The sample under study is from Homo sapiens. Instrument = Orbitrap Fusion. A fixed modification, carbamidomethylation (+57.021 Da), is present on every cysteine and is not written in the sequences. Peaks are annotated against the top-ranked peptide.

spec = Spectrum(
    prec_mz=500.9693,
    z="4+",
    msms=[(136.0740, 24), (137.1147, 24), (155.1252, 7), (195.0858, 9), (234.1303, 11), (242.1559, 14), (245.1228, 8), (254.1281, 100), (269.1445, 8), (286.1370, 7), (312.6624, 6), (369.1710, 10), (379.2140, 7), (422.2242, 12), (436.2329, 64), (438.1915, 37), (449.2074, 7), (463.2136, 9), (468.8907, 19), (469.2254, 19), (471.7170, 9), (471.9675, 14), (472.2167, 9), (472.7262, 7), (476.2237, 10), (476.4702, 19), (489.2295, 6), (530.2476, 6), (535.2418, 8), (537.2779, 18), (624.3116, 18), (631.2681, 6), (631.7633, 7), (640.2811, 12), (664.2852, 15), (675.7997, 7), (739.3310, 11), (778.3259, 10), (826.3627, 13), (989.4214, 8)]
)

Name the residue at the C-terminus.
Lysine (K)

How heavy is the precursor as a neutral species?
Taking the proton mass 1.00728 off the m/z and then multiplying by 4 gives 1999.848 Da.

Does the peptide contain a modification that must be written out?
Yep: a heavy SILAC label on R1, phosphorylation on S4, a heavy SILAC label on K8 and a heavy SILAC label on K17.

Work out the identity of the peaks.
155.13 is y1+ +K[+8.0142]; 242.16 is y2+ +S; 379.21 is y3+ +H; 436.23 is y4+ +G; 537.28 is y5+ +T; 269.14 is y5++; 624.31 is y6+ +S; 312.66 is y6++; 739.33 is y7+ +D; 826.36 is y8+ +S; 989.42 is y9+ +Y; 489.23 is y13+++; 369.17 is b3+ +R[+10.0083]SD; 631.76 is b10++; 137.11 is y1-H2O+; 675.80 is y12-H2O++; 438.19 is b4-H3PO4+; 535.24 is b5-H3PO4+; 664.29 is b6-H3PO4+; 778.33 is b7-H3PO4+; 640.28 is b11-H3PO4++; 476.47 is p-H3PO4++++; 195.09 is internal GH; 136.07 is immonium Y

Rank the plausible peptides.
R[+10.0083]SDS[+79.9663]PENK[+8.0142]YSDSTGHSK[+8.0142]
Match probability: 98%

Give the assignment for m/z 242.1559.
m/z 242.1559 is due to y2+, that is, the last 2 residues (SK), charge 1+.

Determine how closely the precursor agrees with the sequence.
The m/z should be 500.9694 in theory, so the error is -0.1 ppm.

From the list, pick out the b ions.
b3 and b10.